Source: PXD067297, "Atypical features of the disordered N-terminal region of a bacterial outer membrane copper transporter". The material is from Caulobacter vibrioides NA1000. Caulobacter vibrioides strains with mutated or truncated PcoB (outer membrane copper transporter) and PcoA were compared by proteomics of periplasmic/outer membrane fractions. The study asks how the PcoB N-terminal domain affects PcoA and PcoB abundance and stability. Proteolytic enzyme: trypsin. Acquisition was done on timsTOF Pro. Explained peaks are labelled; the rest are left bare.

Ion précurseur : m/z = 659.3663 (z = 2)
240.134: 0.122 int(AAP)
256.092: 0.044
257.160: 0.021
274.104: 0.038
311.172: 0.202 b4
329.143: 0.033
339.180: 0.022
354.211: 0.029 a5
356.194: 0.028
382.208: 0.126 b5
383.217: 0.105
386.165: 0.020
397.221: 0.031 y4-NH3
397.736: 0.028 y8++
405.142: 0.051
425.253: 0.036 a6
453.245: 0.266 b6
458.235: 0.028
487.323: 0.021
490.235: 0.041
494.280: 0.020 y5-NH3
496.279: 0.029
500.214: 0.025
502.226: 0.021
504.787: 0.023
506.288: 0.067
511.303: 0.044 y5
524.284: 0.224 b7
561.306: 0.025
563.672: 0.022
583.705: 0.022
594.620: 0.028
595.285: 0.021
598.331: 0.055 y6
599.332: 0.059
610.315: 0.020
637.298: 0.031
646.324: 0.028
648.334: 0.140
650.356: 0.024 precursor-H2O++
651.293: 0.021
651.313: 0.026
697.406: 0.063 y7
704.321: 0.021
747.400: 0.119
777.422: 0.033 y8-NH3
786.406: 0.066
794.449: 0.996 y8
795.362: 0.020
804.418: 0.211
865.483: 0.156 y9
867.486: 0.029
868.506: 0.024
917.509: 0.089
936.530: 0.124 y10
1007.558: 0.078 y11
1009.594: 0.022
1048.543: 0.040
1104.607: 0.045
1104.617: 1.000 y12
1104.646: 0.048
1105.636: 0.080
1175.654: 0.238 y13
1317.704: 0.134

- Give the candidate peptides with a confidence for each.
  AAAPAAAPVSPAPAR (99%)

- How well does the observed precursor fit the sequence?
  Calculation gives m/z 659.3673, hence an error of -1.5 ppm.